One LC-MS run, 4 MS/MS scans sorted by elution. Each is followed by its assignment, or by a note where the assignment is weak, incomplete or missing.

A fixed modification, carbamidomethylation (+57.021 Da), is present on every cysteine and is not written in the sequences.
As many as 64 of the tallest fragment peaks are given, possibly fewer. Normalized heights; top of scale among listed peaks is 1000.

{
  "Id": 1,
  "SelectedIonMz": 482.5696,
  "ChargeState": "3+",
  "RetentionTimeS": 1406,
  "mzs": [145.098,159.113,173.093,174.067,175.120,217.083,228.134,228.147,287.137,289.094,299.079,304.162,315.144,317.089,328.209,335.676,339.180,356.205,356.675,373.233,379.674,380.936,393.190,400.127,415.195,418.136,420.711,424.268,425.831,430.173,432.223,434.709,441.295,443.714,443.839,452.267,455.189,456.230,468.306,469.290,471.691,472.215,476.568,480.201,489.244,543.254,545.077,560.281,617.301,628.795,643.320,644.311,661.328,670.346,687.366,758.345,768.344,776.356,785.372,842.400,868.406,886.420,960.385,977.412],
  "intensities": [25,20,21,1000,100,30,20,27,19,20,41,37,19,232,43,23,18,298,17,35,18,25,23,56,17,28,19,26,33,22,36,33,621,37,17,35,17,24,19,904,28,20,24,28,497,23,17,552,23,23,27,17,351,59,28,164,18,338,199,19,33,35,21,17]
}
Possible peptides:
1. QLQ(deam)LWDTAGQER (prob. 55%)
2. QLQ(deam)IWDTAGQER (prob. 25%)
3. Q(deam)LQIWDTAGQER (prob. 5%)
Ion assignments (top candidate): 175.12 = y1, 287.14 = y2-NH3, 304.16 = y2, 379.67 = y7-H2O 2+, 415.20 = y3-NH3, 432.22 = y3, 472.22 = y4-NH3, 476.57 = prec-H2O 3+, 489.24 = y4, 543.25 = y5-NH3, 560.28 = y5, 643.32 = y6-H2O, 661.33 = y6, 758.35 = y7-H2O, 776.36 = y7

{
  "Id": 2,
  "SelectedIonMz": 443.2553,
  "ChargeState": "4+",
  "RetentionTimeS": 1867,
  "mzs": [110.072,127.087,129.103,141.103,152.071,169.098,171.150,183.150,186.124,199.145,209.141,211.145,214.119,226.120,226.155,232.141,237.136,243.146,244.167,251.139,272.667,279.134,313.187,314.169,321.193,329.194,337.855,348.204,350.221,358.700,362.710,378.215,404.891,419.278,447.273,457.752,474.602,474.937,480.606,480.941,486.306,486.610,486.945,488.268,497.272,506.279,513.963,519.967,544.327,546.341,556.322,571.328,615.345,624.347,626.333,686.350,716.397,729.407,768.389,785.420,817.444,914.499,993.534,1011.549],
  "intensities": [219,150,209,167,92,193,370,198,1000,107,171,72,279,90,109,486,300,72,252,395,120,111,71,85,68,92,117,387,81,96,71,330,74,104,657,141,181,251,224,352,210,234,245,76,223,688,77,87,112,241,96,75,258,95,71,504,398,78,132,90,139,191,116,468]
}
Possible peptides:
1. NVVPIHVPPTTENKPK (prob. 99%)
Chemical formula: C80H132N22O23 | Mass error: +4.8 ppm | Explained intensity: 53% | Bond coverage: 10 of 15 | From protein: Ras-related protein Rab-11A (RAB11A, P62491)
Ion assignments: 110.07 = imm. H, 129.10 = y1-H2O, 186.12 = a2, 214.12 = b2, 226.16 = y2-H2O, 244.17 = y2, 313.19 = b3, 337.86 = y9 3+, 348.20 = internal PIH, 350.22 = internal IHV, 358.70 = y6 2+, 447.27 = internal VPIH, 457.75 = y8 2+, 486.31 = y4, 486.61 = y13 3+, 486.95 = y13 3+ 13C, 497.27 = y9-H2O 2+, 506.28 = y9 2+, 544.33 = internal PIHVP, 615.35 = y5, 624.35 = y11 2+, 716.40 = y6, 729.41 = y13 2+, 817.44 = y7, 914.50 = y8, 993.53 = y9-H2O, 1011.55 = y9

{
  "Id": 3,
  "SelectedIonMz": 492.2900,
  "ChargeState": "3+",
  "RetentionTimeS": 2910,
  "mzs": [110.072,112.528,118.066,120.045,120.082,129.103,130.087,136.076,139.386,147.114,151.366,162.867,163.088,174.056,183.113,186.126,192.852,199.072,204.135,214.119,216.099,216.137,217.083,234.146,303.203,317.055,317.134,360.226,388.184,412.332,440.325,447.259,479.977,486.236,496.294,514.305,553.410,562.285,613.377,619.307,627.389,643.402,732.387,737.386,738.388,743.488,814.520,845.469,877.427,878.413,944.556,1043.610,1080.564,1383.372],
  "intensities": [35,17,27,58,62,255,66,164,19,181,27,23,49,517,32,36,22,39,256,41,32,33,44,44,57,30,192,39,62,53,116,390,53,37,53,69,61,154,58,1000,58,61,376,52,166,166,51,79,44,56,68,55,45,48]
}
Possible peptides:
1. (carb)-LFKVVLIGDSGVGK (prob. 90%)
Chemical formula: C68H115N17O19 | Mass error: -5.0 ppm | Explained intensity: 59% | Bond coverage: 10 of 13
Ion assignments: 120.08 = imm. F, 129.10 = a1, 130.09 = y1-NH3, 147.11 = y1, 186.13 = y2-H2O, 204.14 = y2, 214.12 = internal GVG, 303.20 = y3, 360.23 = y4, 440.33 = internal KVVL, 447.26 = y5, 514.31 = b4-NH3, 562.29 = y6, 613.38 = b5-NH3, 619.31 = y7, 732.39 = y8, 743.49 = b6, 845.47 = y9, 1043.61 = y11

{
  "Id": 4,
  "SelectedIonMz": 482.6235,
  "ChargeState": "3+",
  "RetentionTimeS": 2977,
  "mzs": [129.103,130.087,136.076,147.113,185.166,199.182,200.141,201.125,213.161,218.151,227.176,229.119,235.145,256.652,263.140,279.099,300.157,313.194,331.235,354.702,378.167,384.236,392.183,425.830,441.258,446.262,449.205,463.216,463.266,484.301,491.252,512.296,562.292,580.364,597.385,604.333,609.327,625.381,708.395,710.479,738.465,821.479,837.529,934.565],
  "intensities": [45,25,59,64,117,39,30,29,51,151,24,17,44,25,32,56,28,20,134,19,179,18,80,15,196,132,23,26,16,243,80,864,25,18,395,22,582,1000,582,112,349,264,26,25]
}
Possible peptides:
1. RGAVGALLVYDIAK (prob. 99%)
Chemical formula: C66H112N18O18 | Mass error: +5.9 ppm | Explained intensity: 96% | Bond coverage: 10 of 13
Ion assignments: 129.10 = y1-H2O, 130.09 = y1-NH3, 136.08 = imm. Y, 147.11 = y1, 185.17 = internal LV-CO, 199.18 = internal LL-CO, 200.14 = y2-H2O, 201.13 = y2-NH3, 213.16 = internal LV, 218.15 = y2, 227.18 = internal LL, 229.12 = internal DI, 235.15 = internal VY-CO, 256.65 = b6 2+, 263.14 = internal VY, 279.10 = internal YD, 300.16 = internal DIA, 313.19 = b7 2+, 331.24 = y3, 354.70 = y6 2+, 378.17 = internal VYD, 384.24 = b4, 392.18 = internal YDI, 441.26 = b5, 446.26 = y4, 484.30 = a6, 491.25 = internal LVYD, 512.30 = b6, 597.39 = a7, 609.33 = y5, 625.38 = b7, 708.40 = y6, 738.47 = b8, 821.48 = y7, 837.53 = b9, 934.57 = y8

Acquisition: Biological source: Homo sapiens. Frag. method: HCD.